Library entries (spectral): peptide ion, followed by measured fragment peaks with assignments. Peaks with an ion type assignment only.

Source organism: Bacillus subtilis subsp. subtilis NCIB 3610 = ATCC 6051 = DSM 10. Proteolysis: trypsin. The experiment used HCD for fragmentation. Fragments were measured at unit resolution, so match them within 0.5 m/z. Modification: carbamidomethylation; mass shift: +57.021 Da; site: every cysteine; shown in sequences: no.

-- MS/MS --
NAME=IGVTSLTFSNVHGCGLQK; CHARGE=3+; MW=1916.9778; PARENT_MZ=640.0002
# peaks
#1 825.40/100 y15++
#2 674.73/100 y12++
#3 774.82/81 y14++
#4 662.29/76 y6+
#5 799.29/74 y7+
#6 624.14/64 y11++
#7 731.35/53 y13++
#8 258.13/53 y2-NH3+
#9 800.35/40 y7+ isotope
#10 550.52/39 y10++ or y15+++
#11 1099.53/38 y10+
#12 663.32/30 y6+ isotope
#13 270.21/30 b3+
#14 275.24/22 y2+
#15 1012.46/18 y9+
#16 353.21/17 b4-H2O+
#17 257.12/17 y2-H2O+
#18 440.20/16 b5-H2O+
#19 445.25/15 y4+
#20 605.26/14 y5+
#21 1013.57/14 y9+ isotope
#22 898.32/14 y8+
#23 765.46/13 y14-H2O++
Reliability: 99%

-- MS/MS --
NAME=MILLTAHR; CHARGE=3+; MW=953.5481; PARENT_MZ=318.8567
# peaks
#1 484.16/100 y4+
#2 217.15/69 a2+
#3 597.22/62 y5+
#4 383.14/32 y3+
#5 598.20/24 y5+ isotope
#6 227.21/22 b4-H2O++ or b2-H2O+
#7 485.21/22 y4+ isotope
#8 312.14/19 y2+
#9 710.37/18 y6+
#10 245.18/10 b2+
#11 467.13/8 y4-NH3+
#12 242.69/7 y4++
#13 384.19/5 y3+ isotope
#14 466.19/5 y4-H2O+
#15 711.38/5 y6+ isotope
Reliability: 99%